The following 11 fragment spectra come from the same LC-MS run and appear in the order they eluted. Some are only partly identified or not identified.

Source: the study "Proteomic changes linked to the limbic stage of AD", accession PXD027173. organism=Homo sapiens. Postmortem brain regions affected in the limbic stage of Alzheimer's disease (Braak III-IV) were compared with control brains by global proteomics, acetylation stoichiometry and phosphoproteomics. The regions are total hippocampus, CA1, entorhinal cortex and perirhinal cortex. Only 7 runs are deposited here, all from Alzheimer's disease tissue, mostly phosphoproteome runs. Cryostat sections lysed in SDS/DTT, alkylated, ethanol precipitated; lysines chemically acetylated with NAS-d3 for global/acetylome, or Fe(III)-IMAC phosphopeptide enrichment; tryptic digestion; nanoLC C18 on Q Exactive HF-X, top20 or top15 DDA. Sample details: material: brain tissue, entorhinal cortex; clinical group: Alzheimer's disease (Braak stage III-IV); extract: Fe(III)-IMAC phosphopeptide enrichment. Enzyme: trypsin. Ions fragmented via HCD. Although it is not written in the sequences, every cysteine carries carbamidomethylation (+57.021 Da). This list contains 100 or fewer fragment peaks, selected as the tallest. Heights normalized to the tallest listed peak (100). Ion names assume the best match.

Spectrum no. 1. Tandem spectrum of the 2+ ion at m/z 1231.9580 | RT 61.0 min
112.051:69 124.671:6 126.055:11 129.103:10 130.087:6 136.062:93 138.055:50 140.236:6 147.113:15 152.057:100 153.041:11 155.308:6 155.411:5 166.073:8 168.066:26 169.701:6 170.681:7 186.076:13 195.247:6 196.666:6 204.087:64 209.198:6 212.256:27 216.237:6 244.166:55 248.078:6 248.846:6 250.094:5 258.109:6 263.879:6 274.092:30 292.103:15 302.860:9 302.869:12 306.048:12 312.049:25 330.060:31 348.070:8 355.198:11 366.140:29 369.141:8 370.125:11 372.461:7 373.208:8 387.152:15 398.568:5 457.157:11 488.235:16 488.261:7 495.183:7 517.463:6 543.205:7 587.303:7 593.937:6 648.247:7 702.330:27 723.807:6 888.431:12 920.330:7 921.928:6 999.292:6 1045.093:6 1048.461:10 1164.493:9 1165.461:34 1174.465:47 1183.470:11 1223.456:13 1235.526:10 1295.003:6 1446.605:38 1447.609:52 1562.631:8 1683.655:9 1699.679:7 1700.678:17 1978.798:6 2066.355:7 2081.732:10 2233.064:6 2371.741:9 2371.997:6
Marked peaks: 129.103 = y1-H2O | 130.087 = y1-NH3 | 147.113 = y1 | 244.166 = y2 | 258.109 = b2 | 355.198 = y3-H2O | 369.141 = b3-H2O | 370.125 = b3-NH3 | 373.208 = y3 | 387.152 = b3 | 457.157 = b4-NH3 | 488.235 = y4 | 543.205 = b5-H2O | 587.303 = y5 | 648.247 = b6 | 702.330 = y6 | 723.807 = y13 2+ | 888.431 = y8 | 999.292 = b9-H2O | 1048.461 = y9 | 1446.605 = y13 | 1447.609 = y13 M+1 | 1978.798 = y19-H3PO4
Candidate: QEESSSS[+79.9663]SDPDADCSVDVDEPK, probability 60%; else QEESSSSS[+79.9663]DPDADCSVDVDEPK, probability 35%

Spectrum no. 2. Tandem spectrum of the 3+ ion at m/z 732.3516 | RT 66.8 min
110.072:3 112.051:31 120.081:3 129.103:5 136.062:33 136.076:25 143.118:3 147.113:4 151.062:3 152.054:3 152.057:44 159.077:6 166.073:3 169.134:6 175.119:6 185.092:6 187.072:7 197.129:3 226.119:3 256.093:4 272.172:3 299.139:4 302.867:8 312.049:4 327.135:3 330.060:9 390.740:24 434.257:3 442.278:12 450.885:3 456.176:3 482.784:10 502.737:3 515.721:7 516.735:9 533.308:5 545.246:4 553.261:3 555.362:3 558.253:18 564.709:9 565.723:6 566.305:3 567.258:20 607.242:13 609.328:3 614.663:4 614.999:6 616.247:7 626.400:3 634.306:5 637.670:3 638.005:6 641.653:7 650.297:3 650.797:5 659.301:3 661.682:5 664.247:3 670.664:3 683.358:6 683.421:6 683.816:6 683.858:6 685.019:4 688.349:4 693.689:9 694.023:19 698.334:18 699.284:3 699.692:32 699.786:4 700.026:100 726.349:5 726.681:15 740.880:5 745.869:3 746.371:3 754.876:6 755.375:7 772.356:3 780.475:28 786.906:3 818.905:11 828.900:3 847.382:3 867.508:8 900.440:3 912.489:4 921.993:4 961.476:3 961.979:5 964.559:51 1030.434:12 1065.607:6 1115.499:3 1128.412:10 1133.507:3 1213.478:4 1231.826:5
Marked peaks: 110.072 = imm(H) | 159.077 = a2 | 175.119 = y1 | 187.072 = b2 | 226.119 = PGA internal | 256.093 = b3-H2O | 390.740 = y8 2+ | 434.257 = y9 2+ | 442.278 = y4 | 482.784 = y10 2+ | 516.735 = b11-H3PO4 2+ | 533.308 = y11 2+ | 555.362 = y5 | 565.723 = b11 2+ | 567.258 = b6-NH3 | 607.242 = b12-H2O 2+ | 616.247 = b12 2+ | 626.400 = y6 | 659.301 = b14-H3PO4 2+ | 683.421 = y7 | 699.284 = b14-H2O 2+ | 699.692 = prec-H3PO4 3+ | 699.786 = b14-H2O 2+ M+1 | 726.349 = prec-H2O 3+ | 726.681 = prec-NH3 3+ | 780.475 = y8 | 847.382 = b9-H3PO4 | 867.508 = y9 | 912.489 = y19-H3PO4 2+ | 961.476 = y19 2+ | 961.979 = b21-H3PO4 2+ | 964.559 = y10 | 1065.607 = y11 | 1133.507 = b12-H3PO4 | 1213.478 = b12-H2O
Candidate: DASPGRGS[+79.9663]HGQTPSPGALPLGR, probability 70%; else DAS[+79.9663]PGRGSHGQTPSPGALPLGR, probability 30%

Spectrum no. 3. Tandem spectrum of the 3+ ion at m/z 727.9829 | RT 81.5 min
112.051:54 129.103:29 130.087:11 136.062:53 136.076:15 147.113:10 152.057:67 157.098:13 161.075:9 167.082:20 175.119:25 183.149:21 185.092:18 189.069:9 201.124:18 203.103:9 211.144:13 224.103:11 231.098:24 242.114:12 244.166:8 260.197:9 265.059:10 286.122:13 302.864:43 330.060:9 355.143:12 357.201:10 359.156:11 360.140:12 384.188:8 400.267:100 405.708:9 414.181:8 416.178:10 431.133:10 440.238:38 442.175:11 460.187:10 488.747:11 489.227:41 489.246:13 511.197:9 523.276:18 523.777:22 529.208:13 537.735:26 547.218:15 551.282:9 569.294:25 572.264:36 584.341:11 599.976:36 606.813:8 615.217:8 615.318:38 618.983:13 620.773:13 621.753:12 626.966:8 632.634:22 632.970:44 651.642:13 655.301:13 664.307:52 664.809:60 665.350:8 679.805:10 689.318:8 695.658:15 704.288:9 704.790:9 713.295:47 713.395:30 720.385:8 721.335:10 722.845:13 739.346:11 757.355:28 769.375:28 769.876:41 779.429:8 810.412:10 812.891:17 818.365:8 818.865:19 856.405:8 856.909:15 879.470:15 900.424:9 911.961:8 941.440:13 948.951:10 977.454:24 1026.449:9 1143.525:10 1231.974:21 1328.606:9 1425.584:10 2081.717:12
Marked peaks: 161.075 = a2 | 175.119 = y1 | 189.069 = b2 | 224.103 = GPS-H2O internal | 242.114 = GPS internal | 286.122 = b3 | 355.143 = b4-H2O | 357.201 = y6 2+ | 359.156 = PSSS internal | 400.267 = y3 | 440.238 = y8-H3PO4 2+ | 442.175 = b5-H2O | 460.187 = b5 | 489.227 = y8 2+ | 529.208 = b6-H2O | 547.218 = b6 | 569.294 = PSSSPI internal | 572.264 = y10-H3PO4 2+ | 664.307 = y12-H3PO4 2+ | 664.809 = y12-H3PO4 2+ M+1 | 704.288 = y12-H2O 2+ | 704.790 = y12-H2O 2+ M+1 | 713.295 = y12 2+ | 713.395 = y6 | 739.346 = b8-H2O | 757.355 = b8 | 769.375 = y14-H3PO4 2+ | 769.876 = y14-H3PO4 2+ M+1 | 812.891 = y15-H3PO4 2+ | 818.365 = y14 2+ | 856.405 = y16-H3PO4 2+ | 856.909 = y16-H3PO4 2+ M+1 | 879.470 = y8-H3PO4 | 941.440 = b10 | 977.454 = y8 | 1143.525 = y10-H3PO4 | 1425.584 = y12
Candidate: MGPSSSPIPSPS[+79.9663]PS[+79.9663]PTDPKR, probability 98%
Precursor error: +2.5 ppm

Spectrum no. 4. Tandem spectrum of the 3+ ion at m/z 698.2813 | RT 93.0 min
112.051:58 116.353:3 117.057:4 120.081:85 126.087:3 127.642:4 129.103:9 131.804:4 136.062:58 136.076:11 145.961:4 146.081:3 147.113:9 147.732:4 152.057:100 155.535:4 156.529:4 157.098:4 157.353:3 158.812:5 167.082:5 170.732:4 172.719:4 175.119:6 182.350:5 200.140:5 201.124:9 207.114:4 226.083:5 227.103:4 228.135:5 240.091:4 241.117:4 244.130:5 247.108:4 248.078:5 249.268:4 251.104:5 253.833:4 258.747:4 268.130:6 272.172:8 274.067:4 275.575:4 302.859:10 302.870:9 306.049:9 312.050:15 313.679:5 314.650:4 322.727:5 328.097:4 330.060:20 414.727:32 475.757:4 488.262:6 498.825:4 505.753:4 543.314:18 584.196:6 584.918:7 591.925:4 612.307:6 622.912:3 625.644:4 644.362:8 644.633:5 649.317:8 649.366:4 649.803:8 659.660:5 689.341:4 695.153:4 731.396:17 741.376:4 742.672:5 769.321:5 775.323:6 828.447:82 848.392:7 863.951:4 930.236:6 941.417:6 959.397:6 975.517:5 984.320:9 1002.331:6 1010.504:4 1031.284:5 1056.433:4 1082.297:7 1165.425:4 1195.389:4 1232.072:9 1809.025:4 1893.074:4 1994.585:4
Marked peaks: 120.081 = imm(F) | 129.103 = y1-H2O | 147.113 = y1 | 313.679 = y6-H2O 2+ | 414.727 = y8 2+ | 488.262 = y9 2+ | 543.314 = y5 | 644.362 = y6 | 731.396 = y7 | 828.447 = y8 | 930.236 = b8 | 975.517 = y9 | 1031.284 = b9
Candidate: DSES[+79.9663]SNDDTSFPSTPEGIK, probability 40%; else DS[+79.9663]ESSNDDTSFPSTPEGIK, probability 25%; else DSESS[+79.9663]NDDTSFPSTPEGIK, probability 25%

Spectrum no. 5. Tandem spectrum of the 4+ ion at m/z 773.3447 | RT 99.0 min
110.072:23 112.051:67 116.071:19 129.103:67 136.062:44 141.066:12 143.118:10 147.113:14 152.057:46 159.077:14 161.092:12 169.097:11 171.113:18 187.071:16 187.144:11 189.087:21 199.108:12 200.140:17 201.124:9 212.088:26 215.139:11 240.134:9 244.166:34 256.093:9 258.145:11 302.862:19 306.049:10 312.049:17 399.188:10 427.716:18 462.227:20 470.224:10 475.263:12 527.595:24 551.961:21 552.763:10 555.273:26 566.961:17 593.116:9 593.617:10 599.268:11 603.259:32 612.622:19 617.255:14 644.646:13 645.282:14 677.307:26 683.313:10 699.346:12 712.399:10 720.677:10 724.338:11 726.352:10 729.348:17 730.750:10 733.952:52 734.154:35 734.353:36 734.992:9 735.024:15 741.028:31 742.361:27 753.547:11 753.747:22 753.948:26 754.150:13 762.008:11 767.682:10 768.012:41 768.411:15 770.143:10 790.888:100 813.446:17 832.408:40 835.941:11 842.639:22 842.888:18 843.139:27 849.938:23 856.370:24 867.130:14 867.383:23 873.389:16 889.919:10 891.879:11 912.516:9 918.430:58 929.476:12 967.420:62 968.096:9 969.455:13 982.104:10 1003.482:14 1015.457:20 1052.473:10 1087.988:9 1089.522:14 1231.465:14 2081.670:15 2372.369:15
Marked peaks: 110.072 = imm(H) | 161.092 = a2 | 189.087 = b2 | 258.145 = a3 | 399.188 = PTAE internal | 470.224 = PTAEA internal | 475.263 = y4 | 527.595 = y15 3+ | 599.268 = PTAEAE internal | 645.282 = y18 3+ | 742.361 = y14 2+ | 768.411 = y7 | 790.888 = y15 2+ | 832.408 = y16-H3PO4 2+ | 889.919 = y17-H3PO4 2+ | 918.430 = y18-H3PO4 2+ | 967.420 = y18 2+ | 968.096 = y28 3+ | 1003.482 = y20-H3PO4 2+ | 1015.457 = y19-NH3 2+ | 1052.473 = y20 2+ | 1087.988 = y21 2+
Candidate: STPTAEAEEAGIGDT[+79.9663]PSLEDEAAGHVTQAR, probability 90%
Precursor error: +1.1 ppm

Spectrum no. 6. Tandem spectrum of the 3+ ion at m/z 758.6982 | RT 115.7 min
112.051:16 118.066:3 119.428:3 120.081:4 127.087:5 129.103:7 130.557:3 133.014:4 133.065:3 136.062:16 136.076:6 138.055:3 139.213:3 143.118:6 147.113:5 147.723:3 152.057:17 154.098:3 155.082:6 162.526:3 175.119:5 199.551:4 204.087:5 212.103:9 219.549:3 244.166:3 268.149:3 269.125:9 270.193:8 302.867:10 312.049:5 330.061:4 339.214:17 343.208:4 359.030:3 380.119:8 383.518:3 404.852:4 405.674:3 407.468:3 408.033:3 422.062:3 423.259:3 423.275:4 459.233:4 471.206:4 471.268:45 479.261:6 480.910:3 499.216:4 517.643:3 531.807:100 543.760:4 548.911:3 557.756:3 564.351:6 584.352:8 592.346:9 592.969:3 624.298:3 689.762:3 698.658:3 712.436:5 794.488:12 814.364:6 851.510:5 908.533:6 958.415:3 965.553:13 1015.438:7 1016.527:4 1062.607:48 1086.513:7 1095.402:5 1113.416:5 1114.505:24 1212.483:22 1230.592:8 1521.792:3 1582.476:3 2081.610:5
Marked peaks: 127.087 = b2-NH3 2+ | 155.082 = PG internal | 175.119 = y1 | 212.103 = PGG internal | 269.125 = PGGG internal | 270.193 = b2 | 339.214 = b3-H3PO4 | 471.268 = y5 | 479.261 = PGGGPL internal | 531.807 = y12 2+ | 557.756 = b12-H3PO4 2+ | 584.352 = y6 | 794.488 = y8 | 814.364 = b8-H3PO4 | 851.510 = y9 | 908.533 = y10 | 958.415 = b10-H3PO4 | 965.553 = y11 | 1015.438 = b11-H3PO4 | 1062.607 = y12 | 1095.402 = b11-H2O | 1113.416 = b11 | 1114.505 = b12-H3PO4 | 1212.483 = b12
Candidate: RLS[+79.9663]PPGGS[+79.9663]GSGVPGGGPLLPAAGR, probability 85%; else RLS[+79.9663]PPGGSGS[+79.9663]GVPGGGPLLPAAGR, probability 10%
Precursor error: +0.4 ppm

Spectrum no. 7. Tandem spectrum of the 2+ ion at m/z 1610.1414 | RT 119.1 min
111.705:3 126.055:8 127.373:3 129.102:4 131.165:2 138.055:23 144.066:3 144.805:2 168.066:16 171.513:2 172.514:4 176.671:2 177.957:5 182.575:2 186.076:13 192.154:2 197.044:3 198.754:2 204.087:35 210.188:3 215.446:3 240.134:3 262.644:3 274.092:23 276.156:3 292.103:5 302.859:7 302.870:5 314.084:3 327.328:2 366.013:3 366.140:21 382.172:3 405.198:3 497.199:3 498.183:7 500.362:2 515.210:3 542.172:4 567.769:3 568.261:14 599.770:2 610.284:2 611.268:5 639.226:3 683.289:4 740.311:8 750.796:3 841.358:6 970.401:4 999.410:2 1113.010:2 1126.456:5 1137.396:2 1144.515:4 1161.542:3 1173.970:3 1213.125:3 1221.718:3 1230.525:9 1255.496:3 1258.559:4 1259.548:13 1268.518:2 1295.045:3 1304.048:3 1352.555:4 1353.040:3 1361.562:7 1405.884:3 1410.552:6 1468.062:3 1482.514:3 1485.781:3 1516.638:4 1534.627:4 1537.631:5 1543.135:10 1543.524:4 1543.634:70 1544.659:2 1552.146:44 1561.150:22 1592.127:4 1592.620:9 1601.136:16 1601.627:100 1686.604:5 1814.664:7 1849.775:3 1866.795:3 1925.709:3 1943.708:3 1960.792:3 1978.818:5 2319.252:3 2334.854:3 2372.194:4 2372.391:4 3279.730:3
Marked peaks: 129.102 = y1-H2O | 276.156 = y2 | 382.172 = b4-H2O | 405.198 = y3 | 497.199 = b5-H2O | 498.183 = b5-NH3 | 515.210 = b5 | 568.261 = y4 | 610.284 = b6-H2O | 611.268 = b6-NH3 | 683.289 = y5 | 740.311 = y6 | 841.358 = y7 | 970.401 = y8 | 1126.456 = y10-H3PO4 | 1137.396 = y9 | 1144.515 = b10-NH3 | 1161.542 = b10 | 1255.496 = y11-H3PO4 | 1258.559 = b11-H2O | 1259.548 = b11-NH3 | 1304.048 = y23-H3PO4 2+ | 1353.040 = y23 2+ | 1361.562 = y24-H3PO4 2+ | 1410.552 = y24 2+ | 1468.062 = y25 2+ | 1482.514 = y12 | 1516.638 = b14-NH3 | 1561.150 = prec-H3PO4 2+ | 1601.136 = prec-H2O 2+ | 1601.627 = prec-NH3 2+ | 1686.604 = y14 | 1814.664 = y16 | 1849.775 = b17-NH3 | 1866.795 = b17 | 1925.709 = y17-H2O | 1943.708 = y17 | 1978.818 = b18-NH3 | 2334.854 = y20
Candidate: QGVDDIEKFEDEGAGFEESS[+79.9663]ETGDYEEK, probability 95%; else QGVDDIEKFEDEGAGFEES[+79.9663]SETGDYEEK, probability 5%
Precursor error: +2.2 ppm

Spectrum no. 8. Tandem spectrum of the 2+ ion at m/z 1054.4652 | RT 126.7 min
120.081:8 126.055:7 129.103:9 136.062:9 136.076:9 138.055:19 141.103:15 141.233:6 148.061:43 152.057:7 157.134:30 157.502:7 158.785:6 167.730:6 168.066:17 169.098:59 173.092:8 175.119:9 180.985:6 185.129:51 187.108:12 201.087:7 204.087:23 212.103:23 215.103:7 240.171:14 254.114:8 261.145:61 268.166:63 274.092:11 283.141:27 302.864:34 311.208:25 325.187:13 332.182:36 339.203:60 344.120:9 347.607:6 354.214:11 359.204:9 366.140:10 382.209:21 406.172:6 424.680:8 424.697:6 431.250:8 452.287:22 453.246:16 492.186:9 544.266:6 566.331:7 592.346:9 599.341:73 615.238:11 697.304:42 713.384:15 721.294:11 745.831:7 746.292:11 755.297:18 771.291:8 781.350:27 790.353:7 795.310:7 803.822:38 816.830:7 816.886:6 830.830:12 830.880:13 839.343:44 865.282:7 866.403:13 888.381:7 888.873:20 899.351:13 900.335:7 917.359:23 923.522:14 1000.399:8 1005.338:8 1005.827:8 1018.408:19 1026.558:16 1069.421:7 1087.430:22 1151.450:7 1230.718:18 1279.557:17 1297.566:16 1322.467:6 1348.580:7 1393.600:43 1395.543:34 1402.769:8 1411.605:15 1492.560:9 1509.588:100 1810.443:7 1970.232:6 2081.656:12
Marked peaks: 148.061 = y1 | 173.092 = a2 | 201.087 = b2 | 254.114 = b3-H2O | 261.145 = y2 | 268.166 = PAV internal | 283.141 = NPA internal | 325.187 = PIN internal | 332.182 = y3 | 339.203 = PAVA internal | 344.120 = GGND internal | 382.209 = NPAV internal | 431.250 = y4 | 452.287 = PAVAL internal | 492.186 = S[+79.9663]PIN internal | 592.346 = PINPAV internal | 599.341 = y6 | 615.238 = b7 | 713.384 = y7 | 771.291 = b9-H2O | 899.351 = b11-H2O | 900.335 = b11-NH3 | 917.359 = b11 | 923.522 = y9 | 1000.399 = b12-H2O | 1018.408 = b12 | 1087.430 = b13-H3PO4 | 1297.566 = b15-H3PO4 | 1395.543 = b15 | 1411.605 = b16-H3PO4 | 1492.560 = b16-NH3 | 1509.588 = b16
Candidate: EAAGGNDSSGATS[+79.9663]PINPAVALE, probability 98%
Precursor error: +2.5 ppm

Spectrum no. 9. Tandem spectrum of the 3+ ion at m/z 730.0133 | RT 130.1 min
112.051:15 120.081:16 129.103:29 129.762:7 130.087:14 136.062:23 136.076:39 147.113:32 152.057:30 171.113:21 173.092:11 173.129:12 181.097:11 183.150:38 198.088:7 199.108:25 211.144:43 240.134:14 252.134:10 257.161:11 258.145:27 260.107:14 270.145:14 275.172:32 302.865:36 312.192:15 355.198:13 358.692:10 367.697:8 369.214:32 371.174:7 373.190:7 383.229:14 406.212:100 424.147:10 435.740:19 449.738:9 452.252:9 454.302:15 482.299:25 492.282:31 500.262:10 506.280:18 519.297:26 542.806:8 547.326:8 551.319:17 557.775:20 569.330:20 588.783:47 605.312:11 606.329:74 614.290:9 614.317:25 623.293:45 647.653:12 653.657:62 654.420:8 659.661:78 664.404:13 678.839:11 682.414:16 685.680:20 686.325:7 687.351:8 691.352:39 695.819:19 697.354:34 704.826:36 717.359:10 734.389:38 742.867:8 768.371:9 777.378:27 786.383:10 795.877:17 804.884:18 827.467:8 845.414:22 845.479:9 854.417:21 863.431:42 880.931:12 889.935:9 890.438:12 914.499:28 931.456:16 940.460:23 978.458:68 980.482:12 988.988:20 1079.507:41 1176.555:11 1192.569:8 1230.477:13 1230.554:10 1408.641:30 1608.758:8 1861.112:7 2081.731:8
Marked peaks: 129.103 = y1-H2O | 130.087 = y1-NH3 | 136.076 = imm(Y) | 147.113 = y1 | 171.113 = AV internal | 173.092 = TA internal | 181.097 = PT-H2O internal | 183.150 = a2 | 199.108 = PT internal | 211.144 = b2 | 252.134 = PTA-H2O internal | 257.161 = y2-H2O | 258.145 = y2-NH3 | 260.107 = MQ internal | 270.145 = PTA internal | 275.172 = y2 | 312.192 = b3 | 358.692 = y6-H2O 2+ | 367.697 = y6 2+ | 369.214 = PTAV internal | 373.190 = IMQ internal | 383.229 = b4 | 406.212 = y3 | 454.302 = a5 | 482.299 = b5 | 519.297 = y4 | 551.319 = b6-H2O | 569.330 = b6 | 588.783 = y10 2+ | 606.329 = y5 | 623.293 = y11-H3PO4 2+ | 654.420 = a7 | 664.404 = b7-H2O | 682.414 = b7 | 697.354 = prec-H3PO4 3+ | 704.826 = y12-H3PO4 2+ | 717.359 = y6-NH3 | 734.389 = y6 | 804.884 = y14-H3PO4 2+ | 827.467 = b8-H2O | 845.414 = y7-H2O | 845.479 = b8 | 854.417 = y15-H3PO4 2+ | 863.431 = y7 | 889.935 = y16-H3PO4 2+ | 890.438 = y16-H3PO4 2+ M+1 | 914.499 = b9-H3PO4 | 940.460 = y17-H3PO4 2+ | 978.458 = y8 | 988.988 = y18-H3PO4 2+ | 1079.507 = y9 | 1176.555 = y10 | 1192.569 = b11-H2O | 1408.641 = y12-H3PO4 | 1608.758 = y14-H3PO4
Candidate: LPTAVSLYS[+79.9663]PTDEQSIMQK, probability 99%
Precursor error: +0.5 ppm

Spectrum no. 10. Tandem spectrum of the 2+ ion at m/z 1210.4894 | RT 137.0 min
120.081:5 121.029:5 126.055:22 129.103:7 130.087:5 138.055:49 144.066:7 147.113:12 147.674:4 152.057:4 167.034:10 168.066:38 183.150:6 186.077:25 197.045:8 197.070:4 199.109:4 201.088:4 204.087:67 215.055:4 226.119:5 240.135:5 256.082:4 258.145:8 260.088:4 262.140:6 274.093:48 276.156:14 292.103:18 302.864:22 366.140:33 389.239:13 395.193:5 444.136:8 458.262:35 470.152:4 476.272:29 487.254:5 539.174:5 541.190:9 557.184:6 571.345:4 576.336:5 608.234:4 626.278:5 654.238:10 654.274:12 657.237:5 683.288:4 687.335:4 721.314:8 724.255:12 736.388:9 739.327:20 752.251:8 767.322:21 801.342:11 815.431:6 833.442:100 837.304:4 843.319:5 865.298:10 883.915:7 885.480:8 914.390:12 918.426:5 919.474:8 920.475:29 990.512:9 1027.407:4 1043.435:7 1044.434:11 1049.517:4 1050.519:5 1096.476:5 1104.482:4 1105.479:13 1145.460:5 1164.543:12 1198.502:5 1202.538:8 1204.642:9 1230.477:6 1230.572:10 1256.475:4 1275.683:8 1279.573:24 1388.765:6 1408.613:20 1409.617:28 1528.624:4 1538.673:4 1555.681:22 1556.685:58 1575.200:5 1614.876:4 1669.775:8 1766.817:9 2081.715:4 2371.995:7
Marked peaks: 120.081 = imm(F) | 129.103 = y1-H2O | 130.087 = y1-NH3 | 147.113 = y1 | 201.088 = b2 | 258.145 = y2-H2O | 260.088 = SGD internal | 276.156 = y2 | 389.239 = y3 | 458.262 = y4-H2O | 470.152 = b5-H2O | 476.272 = y4 | 487.254 = PIFE internal | 557.184 = b6-H3PO4 | 654.238 = b7-H3PO4 | 687.335 = PPYSLE internal | 736.388 = y6 | 767.322 = b8-H3PO4 | 815.431 = y7-H2O | 833.442 = y7 | 837.304 = a8 | 865.298 = b8 | 914.390 = b9-H3PO4 | 920.475 = y8 | 1043.435 = b10-H3PO4 | 1049.517 = y9 | 1050.519 = y9 M+1 | 1145.460 = y20-NH3 2+ | 1164.543 = y10 | 1279.573 = y11 | 1408.613 = y12 | 1409.617 = y12 M+1 | 1555.681 = y13
Candidate: [+42.0106]-ASGDDS[+79.9663]PIFEDDESPPYSLEK, probability 98%
Precursor error: +0.6 ppm

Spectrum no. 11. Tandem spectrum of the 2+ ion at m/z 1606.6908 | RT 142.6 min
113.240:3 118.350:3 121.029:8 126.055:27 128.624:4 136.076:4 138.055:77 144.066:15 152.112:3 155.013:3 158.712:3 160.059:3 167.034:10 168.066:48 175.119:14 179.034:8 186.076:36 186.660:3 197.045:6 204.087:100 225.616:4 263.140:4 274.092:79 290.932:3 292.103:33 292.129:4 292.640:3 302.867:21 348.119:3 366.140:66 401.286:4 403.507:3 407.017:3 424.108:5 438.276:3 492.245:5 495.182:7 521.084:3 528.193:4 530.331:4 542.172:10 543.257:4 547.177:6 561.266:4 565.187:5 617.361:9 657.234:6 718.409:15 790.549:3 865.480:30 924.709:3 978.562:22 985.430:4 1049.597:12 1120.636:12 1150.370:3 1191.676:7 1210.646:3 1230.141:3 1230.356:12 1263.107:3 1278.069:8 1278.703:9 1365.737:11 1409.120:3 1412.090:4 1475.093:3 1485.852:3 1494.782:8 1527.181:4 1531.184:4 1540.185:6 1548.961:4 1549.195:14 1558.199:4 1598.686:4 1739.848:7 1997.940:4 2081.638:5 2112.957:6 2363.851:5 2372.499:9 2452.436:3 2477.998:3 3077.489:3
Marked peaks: 136.076 = imm(Y) | 175.119 = y1 | 263.140 = b2 | 401.286 = y3 | 492.245 = b4 | 530.331 = y4 | 561.266 = b5-H3PO4 | 617.361 = y5 | 718.409 = y6 | 865.480 = y7 | 978.562 = y8 | 1049.597 = y9 | 1120.636 = y10 | 1191.676 = y11 | 1278.703 = y12 | 1365.737 = y13 | 1494.782 = y14
Candidate: VYQTS[+79.9663]PTDEDEEDEESSAAALFTSELLR, probability 90%; else VYQTSPT[+79.9663]DEDEEDEESSAAALFTSELLR, probability 5%
Precursor error: +2.0 ppm